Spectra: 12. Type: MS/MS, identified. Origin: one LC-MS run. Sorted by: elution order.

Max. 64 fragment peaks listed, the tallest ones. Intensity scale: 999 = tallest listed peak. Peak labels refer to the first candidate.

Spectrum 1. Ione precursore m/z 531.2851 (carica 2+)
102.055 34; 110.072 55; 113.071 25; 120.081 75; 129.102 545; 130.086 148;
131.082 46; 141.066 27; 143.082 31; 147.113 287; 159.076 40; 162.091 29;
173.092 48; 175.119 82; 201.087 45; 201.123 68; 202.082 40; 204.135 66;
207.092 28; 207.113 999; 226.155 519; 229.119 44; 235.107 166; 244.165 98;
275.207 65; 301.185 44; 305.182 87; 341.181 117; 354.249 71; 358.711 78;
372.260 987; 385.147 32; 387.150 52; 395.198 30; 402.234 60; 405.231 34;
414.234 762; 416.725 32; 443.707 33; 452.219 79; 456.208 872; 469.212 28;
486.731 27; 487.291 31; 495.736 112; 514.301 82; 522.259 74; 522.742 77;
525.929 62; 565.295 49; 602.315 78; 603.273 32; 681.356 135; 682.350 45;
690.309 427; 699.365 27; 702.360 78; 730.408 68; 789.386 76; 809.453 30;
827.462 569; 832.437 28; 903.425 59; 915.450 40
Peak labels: imm(F) (120.081), y1-18 (129.102), y1-17 (130.086), y1 (147.113), a2 (207.113), int. PK (226.155), b2 (235.107), y2 (275.207), int. PKD (341.181), y3-18 (354.249), y3 (372.260), y7-18^2 (405.231), y7^2 (414.234), int. PKDD (456.208), y4 (487.291), y5 (602.315), int. PKDDPK (681.356), b6 (690.309), y6 (730.408), y7-18 (809.453), y7 (827.462), b8 (915.450)
Interpretation: SFPKDDPKK
Posterior probability: 99%
Modified residues: none
Bond coverage: 7 of 8
From protein: Ribosomal protein L3 (AXG93_461s1200, A0A176VDP4)
Residues the ladder does not order: S1-F2

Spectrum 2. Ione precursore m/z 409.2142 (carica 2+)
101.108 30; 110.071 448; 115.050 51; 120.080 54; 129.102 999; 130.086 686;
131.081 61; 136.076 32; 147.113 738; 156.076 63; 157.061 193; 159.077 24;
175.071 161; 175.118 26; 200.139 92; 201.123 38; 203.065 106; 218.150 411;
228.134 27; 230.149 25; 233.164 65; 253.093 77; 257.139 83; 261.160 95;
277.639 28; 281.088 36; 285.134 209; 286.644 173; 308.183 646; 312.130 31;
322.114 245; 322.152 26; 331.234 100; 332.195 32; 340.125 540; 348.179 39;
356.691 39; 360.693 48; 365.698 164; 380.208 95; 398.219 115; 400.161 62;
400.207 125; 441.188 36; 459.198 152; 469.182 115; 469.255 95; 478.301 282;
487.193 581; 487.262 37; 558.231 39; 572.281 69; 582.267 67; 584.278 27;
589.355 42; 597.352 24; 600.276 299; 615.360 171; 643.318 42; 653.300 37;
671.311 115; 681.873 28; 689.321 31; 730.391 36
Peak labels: imm(K) (101.108), imm(H) (110.071), imm(F) (120.080), y1-18 (129.102), y1-17 (130.086), y1 (147.113), a2 (175.071), y2-18 (200.139), y2-17 (201.123), b2 (203.065), y2 (218.150), int. FI-28 (233.164), int. DH (253.093), int. HF-28 (257.139), int. FI (261.160), int. HF (285.134), y5^2 (308.183), a3 (312.130), b3-18 (322.114), y3 (331.234), int. FIA (332.195), b3 (340.125), y6-18^2 (356.691), y6^2 (365.698), int. HFI (398.219), int. DHF (400.161), precursor-18^2 (400.207), a4 (459.198), b4-18 (469.182), int. HFIA (469.255), y4 (478.301), b4 (487.193), a5 (572.281), b5-18 (582.267), b5 (600.276), y5 (615.360), a6 (643.318), b6-18 (653.300), b6 (671.311), y6 (730.391)
Interpretation: SDHFIAK
Posterior probability: 99%
Modified residues: none
Bond coverage: 6 of 6
Residues the ladder does not order: none

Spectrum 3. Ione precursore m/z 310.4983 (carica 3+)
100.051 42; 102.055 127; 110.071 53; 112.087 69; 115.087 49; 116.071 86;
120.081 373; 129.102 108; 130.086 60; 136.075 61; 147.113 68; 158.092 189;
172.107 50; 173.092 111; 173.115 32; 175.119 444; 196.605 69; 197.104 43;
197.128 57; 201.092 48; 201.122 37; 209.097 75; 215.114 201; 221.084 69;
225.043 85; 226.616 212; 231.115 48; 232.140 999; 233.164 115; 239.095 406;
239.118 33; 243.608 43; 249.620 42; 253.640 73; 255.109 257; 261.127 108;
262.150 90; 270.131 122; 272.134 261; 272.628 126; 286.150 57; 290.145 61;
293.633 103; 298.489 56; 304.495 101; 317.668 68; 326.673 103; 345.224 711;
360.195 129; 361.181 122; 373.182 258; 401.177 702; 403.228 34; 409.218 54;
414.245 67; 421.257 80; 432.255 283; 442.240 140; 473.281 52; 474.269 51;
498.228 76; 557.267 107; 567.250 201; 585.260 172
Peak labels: imm(E) (102.055), imm(R-17) (112.087), y1-17 (158.092), y3^2 (173.115), y1 (175.119), b3^2 (201.092), int. SL (201.122), y2-17 (215.114), y2 (232.140), b4^2 (249.620), b2-17 (255.109), b2 (272.134), int. RE (286.150), precursor-18^3 (304.495), y3 (345.224), a3 (373.182), b3 (401.177), y4-18 (414.245), y4 (432.255), b4 (498.228), a5 (557.267), b5-18 (567.250), b5 (585.260)
Interpretation: DREPSLGR
Posterior probability: 99%
Modified residues: none
Bond coverage: 6 of 7
Residues the ladder does not order: D1-R2

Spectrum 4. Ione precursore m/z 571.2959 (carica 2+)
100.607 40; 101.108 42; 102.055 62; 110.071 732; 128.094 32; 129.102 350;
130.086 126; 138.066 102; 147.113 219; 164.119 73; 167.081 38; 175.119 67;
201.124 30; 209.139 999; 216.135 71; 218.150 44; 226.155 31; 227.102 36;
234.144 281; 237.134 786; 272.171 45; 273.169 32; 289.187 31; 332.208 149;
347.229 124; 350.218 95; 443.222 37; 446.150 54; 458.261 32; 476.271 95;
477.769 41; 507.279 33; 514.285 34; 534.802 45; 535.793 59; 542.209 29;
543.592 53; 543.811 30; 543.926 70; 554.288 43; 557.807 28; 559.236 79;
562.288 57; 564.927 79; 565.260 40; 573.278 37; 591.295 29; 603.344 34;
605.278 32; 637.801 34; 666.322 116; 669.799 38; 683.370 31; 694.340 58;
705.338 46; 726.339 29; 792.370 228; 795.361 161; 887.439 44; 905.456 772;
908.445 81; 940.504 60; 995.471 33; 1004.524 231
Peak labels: imm(K) (101.108), imm(E) (102.055), imm(H) (110.071), y1-18 (129.102), y1-17 (130.086), y1 (147.113), int. IS (201.124), a2 (209.139), y2-18 (216.135), y2 (234.144), b2 (237.134), b3-18 (332.208), y3 (347.229), b3 (350.218), int. SNDE (446.150), y4-18 (458.261), y4 (476.271), precursor-18^2 (562.288), y5 (591.295), b6 (666.322), y6 (705.338), y7 (792.370), b7 (795.361), y8-18 (887.439), y8 (905.456), b8 (908.445), b9 (995.471), y9 (1004.524)
Interpretation: HVISNDELSK
Posterior probability: 99%
Modified residues: none
Bond coverage: 9 of 9
From protein: Uncharacterized protein (AXG93_685s1010, A0A176WGV0)
Residues the ladder does not order: none

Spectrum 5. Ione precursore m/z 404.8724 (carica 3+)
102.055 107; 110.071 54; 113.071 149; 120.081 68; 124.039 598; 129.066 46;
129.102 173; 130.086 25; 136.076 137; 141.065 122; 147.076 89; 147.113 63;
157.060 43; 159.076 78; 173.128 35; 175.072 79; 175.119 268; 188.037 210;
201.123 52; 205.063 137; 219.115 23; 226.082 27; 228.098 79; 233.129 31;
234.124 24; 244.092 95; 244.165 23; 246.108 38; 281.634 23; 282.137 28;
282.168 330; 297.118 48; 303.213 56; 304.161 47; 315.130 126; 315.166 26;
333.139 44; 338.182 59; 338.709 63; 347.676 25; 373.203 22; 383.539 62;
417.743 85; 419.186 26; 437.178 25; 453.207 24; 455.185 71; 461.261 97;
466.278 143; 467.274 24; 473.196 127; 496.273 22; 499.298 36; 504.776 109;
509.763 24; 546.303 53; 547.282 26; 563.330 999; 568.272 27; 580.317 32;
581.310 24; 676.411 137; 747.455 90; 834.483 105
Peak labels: imm(Y) (136.076), b2-64 (141.065), int. SS-28 (147.076), int. SS-18 (157.060), int. SA (159.076), int. SS (175.072), y1 (175.119), b2 (205.063), b3-64 (228.098), int. SSA (246.108), y4^2 (282.168), y2 (303.213), b4-64 (315.130), int. SSSA (333.139), y5^2 (338.709), precursor-64^3 (383.539), y7^2 (417.743), y8^2 (461.261), y3 (466.278), b6-64 (473.196), y9^2 (504.776), y4-17 (546.303), y4 (563.330), y5 (676.411), y6 (747.455), y7 (834.483)
Interpretation: GM(ox)SSSALPYKR
Posterior probability: 99%
Modified residues: oxidation on M2
Bond coverage: 9 of 10
Residues the ladder does not order: G1-M2

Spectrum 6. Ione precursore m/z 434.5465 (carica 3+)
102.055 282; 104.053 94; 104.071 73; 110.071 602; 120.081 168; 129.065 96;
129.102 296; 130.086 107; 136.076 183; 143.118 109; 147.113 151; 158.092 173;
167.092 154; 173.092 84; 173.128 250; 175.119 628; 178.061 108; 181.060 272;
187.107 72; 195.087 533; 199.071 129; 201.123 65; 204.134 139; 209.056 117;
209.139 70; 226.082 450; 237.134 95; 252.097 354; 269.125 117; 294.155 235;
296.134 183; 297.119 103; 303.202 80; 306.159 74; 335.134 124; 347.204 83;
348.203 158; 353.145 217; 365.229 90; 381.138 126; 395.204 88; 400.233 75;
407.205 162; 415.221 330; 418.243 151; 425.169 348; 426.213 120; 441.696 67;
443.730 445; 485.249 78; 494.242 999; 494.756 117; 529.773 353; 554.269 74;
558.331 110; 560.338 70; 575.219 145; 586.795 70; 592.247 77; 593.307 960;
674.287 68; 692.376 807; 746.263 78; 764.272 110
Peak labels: a1 (102.055), imm(M) (104.053), imm(H) (110.071), y1-17 (158.092), int. GH-28 (167.092), int. AT (173.092), y1 (175.119), int. VS (187.107), int. GH (195.087), int. HV-28 (209.139), b2-18 (226.082), int. HV (237.134), int. GHV (294.155), int. TGH (296.134), b3-18 (297.119), y2 (306.159), int. TGHV (395.204), y3 (407.205), y7^2 (415.221), y8^2 (443.730), y9-18^2 (485.249), y4 (494.242), y10^2 (529.773), y11^2 (586.795), b6-18 (592.247), y5 (593.307), y6 (692.376)
Interpretation: ENATGHVVSTMR
Posterior probability: 99%
Modified residues: none
Bond coverage: 10 of 11
Residues the ladder does not order: A3-T4

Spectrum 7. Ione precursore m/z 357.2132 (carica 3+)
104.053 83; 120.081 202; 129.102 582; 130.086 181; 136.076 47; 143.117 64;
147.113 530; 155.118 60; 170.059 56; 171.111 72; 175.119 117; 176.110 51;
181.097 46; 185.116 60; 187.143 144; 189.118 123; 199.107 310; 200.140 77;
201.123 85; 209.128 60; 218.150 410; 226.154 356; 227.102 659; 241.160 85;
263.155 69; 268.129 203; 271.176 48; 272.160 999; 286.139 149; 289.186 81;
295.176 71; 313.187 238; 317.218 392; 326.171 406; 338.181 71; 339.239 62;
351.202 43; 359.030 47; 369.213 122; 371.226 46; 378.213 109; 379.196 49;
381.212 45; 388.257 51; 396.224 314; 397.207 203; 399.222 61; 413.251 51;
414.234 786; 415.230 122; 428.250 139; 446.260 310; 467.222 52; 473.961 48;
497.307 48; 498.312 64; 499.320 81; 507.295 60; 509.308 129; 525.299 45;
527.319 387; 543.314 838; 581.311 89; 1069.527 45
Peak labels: y1-18 (129.102), y1-17 (130.086), int. VA-28 (143.117), y1 (147.113), int. VA (171.111), b4-17^2 (199.107), y2-18 (200.140), y2-17 (201.123), b2-17 (209.128), y2 (218.150), b2 (226.154), int. PE (227.102), y5-18^2 (263.155), int. PTS-18 (268.129), y5^2 (272.160), int. PTS (286.139), y3 (317.218), int. PEV (326.171), b4-18 (396.224), b4-17 (397.207), int. PTSI (399.222), b4 (414.234), y4-18 (428.250), y4 (446.260), a5 (499.320), b5-18 (509.308), y5-18 (525.299), b5 (527.319), y5 (543.314)
Interpretation: KPTSIPEVAK
Posterior probability: 98%
Modified residues: none
Bond coverage: 7 of 9
Residues the ladder does not order: K1-P2, T3-S4

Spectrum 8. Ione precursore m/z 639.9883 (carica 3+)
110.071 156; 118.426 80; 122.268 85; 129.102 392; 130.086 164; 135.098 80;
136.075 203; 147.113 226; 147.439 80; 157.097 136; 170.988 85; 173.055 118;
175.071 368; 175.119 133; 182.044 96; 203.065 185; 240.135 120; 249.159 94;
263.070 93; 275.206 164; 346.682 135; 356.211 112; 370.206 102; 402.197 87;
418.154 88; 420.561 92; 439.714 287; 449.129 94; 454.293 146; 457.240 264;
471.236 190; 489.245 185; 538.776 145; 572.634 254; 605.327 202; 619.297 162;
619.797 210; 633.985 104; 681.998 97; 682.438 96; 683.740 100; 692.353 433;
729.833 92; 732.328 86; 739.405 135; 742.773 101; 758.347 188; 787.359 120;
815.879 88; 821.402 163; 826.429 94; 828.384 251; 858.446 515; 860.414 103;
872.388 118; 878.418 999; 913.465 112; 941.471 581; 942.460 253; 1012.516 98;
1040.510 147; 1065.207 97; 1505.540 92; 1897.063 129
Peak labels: y1-18 (129.102), y1-17 (130.086), y1 (147.113), int. VG (157.097), a2 (175.071), b2 (203.065), y2 (275.206), y7^2 (346.682), y8-18^2 (402.197), y9^2 (439.714), b9^2 (471.236), y10^2 (489.245), y17^3 (572.634), y6 (605.327), precursor-18^3 (633.985), y7 (692.353), y8 (821.402), b8 (828.384), y17^2 (858.446), y9-18 (860.414), y9 (878.418), a9 (913.465), b9 (941.471)
Interpretation: DSPTRPSSLVGESGGSEKK
Posterior probability: 99%
Modified residues: none
Bond coverage: 9 of 18
From protein: NAD-dependent epimerase/dehydratase domain-containing protein (AXG93_1757s1090, A0A176WNV3)
Residues the ladder does not order: D1-S2, P3-S8, G14-E17

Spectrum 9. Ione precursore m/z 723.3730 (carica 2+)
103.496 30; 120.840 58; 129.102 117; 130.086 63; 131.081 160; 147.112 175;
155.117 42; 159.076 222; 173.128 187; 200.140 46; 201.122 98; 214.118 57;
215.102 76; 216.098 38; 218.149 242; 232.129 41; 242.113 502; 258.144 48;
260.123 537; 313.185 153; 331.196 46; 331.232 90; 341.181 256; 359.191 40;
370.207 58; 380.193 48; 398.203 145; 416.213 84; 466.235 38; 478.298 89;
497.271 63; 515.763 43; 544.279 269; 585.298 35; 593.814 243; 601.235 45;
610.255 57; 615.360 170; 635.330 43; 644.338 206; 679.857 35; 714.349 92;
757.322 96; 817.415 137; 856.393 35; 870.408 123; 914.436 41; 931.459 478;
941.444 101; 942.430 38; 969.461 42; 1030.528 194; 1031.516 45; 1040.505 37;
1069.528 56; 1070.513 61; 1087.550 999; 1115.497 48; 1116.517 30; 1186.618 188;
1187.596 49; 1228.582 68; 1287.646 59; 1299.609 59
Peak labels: y1-18 (129.102), y1-17 (130.086), a2 (131.081), y1 (147.112), b2 (159.076), y2-18 (200.140), y2-17 (201.122), int. VN (214.118), y2 (218.149), a3 (232.129), b3-18 (242.113), int. TVG (258.144), b3 (260.123), a4 (331.196), y3 (331.232), b4-18 (341.181), b4 (359.191), int. VGVN (370.207), b5-18 (398.203), b5 (416.213), y8^2 (466.235), y4 (478.298), b6-18 (497.271), y9^2 (515.763), y10^2 (544.279), y11-17^2 (585.298), y11^2 (593.814), y5 (615.360), y12-18^2 (635.330), y12^2 (644.338), y13^2 (679.857), y7 (817.415), y8-17 (914.436), y8 (931.459), y9 (1030.528), y10-18 (1069.528), y10-17 (1070.513), y10 (1087.550), b11 (1115.497), y11 (1186.618), b12 (1228.582)
Interpretation: SATVGVNSDHFIAK
Posterior probability: 99%
Modified residues: none
Bond coverage: 12 of 13
From protein: Pectinesterase (AXG93_1154s1860, A0A176WRJ2)
Residues the ladder does not order: S8-D9

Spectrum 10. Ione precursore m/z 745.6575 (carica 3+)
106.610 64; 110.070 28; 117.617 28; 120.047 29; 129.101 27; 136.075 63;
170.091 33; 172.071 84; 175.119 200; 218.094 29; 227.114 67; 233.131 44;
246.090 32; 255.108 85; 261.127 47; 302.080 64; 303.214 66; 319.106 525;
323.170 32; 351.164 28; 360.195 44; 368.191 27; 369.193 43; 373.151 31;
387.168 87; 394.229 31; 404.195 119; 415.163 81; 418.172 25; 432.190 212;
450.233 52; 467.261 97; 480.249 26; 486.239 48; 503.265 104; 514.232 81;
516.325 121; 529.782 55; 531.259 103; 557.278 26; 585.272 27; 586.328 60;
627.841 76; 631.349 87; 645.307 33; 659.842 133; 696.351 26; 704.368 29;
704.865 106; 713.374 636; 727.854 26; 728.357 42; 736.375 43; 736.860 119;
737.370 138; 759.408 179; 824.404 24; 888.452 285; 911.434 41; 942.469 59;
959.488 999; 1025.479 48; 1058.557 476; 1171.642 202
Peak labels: imm(Y) (136.075), y1 (175.119), a2 (218.094), b2 (246.090), y6^2 (369.193), y7-17^2 (404.195), y6 (737.370), y7 (824.404), y8 (911.434), y9 (1025.479)
Interpretation: NMNASASEQNYNSSPGFFNR
Posterior probability: 90%
Modified residues: none
Bond coverage: 6 of 19
From protein: LysM domain-containing protein (AXG93_4448s1050, A0A176VD03)
Residues the ladder does not order: N1-M2, N3-Y11, P15-N19

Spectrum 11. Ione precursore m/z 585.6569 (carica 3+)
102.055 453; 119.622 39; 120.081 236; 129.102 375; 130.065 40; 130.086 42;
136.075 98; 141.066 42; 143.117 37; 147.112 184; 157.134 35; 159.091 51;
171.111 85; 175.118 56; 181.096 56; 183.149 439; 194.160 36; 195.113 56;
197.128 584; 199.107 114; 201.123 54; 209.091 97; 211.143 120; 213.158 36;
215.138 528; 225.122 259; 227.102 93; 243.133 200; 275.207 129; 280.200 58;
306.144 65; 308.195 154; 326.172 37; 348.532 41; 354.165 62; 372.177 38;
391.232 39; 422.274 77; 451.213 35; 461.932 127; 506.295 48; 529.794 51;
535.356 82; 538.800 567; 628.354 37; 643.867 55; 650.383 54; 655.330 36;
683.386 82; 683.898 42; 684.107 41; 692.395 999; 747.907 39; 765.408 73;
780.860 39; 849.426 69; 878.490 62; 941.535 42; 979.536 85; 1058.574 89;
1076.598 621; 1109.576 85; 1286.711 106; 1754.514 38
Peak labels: a1 (102.055), imm(F) (120.081), y1-18 (129.102), y1-17 (130.086), y1 (147.112), int. PT-28 (171.111), int. PT-18 (181.096), int. PI-28 (183.149), int. PP (195.113), int. PT (199.107), int. EP-18 (209.091), int. PI (211.143), a2 (215.138), b2-18 (225.122), int. EP (227.102), b2 (243.133), y2 (275.207), int. PPI (308.195), b3-18 (354.165), b3 (372.177), y3 (422.274), b4-18 (451.213), y12^3 (461.932), int. PPIPT (506.295), y9-18^2 (529.794), y4 (535.356), y9^2 (538.800), y11^2 (643.867), y5 (650.383), int. PTLDDL (655.330), y12-18^2 (683.386), y12^2 (692.395), y13-18^2 (747.907), y6 (765.408), y7 (878.490), y8 (979.536), y9-18 (1058.574), y9 (1076.598), y11 (1286.711)
Interpretation: ELEPPIPTLDDLFKK
Posterior probability: 99%
Modified residues: none
Bond coverage: 12 of 14
From protein: SAP domain-containing protein (AXG93_4363s1020, A0A176W2N2)
Residues the ladder does not order: E1-L2, P5-I6

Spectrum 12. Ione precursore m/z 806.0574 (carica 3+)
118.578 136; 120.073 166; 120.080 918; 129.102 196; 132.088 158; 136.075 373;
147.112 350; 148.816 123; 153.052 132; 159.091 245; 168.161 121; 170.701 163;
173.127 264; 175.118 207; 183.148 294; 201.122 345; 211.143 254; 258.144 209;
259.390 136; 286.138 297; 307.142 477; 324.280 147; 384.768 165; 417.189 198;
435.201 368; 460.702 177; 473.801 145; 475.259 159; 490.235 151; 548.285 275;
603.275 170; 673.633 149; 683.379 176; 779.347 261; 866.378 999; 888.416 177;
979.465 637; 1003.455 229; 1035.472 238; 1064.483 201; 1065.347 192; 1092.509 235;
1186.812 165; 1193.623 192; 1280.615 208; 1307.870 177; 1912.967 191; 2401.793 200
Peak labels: imm(F) (120.080), y1-18 (129.102), imm(Y) (136.075), y1 (147.112), int. IS-28 (173.127), int. LP-28 (183.148), int. IS (201.122), int. LP (211.143), a3 (258.144), b3 (286.138), y2 (307.142), y3-18 (417.189), y3 (435.201), y8^2 (490.235), y4 (548.285), int. PLDNY (603.275), y6 (779.347), y7 (866.378), b8 (888.416), y8 (979.465), y11 (1280.615)
Interpretation: DGLPLDNYTFSTLISC(cam)ALQC(cam)K
Posterior probability: 99%
Modified residues: carbamidomethylation on C16 and carbamidomethylation on C20
Bond coverage: 10 of 20
Residues the ladder does not order: D1-L3, P4-Y8, T9-F10, S11-L13, C16-A17

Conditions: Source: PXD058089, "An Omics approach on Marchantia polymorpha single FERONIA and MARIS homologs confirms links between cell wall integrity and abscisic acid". Sampled organism(s): Marchantia polymorpha. The peptides result from digestion with trypsin. Run on Q Exactive Plus, fragmented with HCD.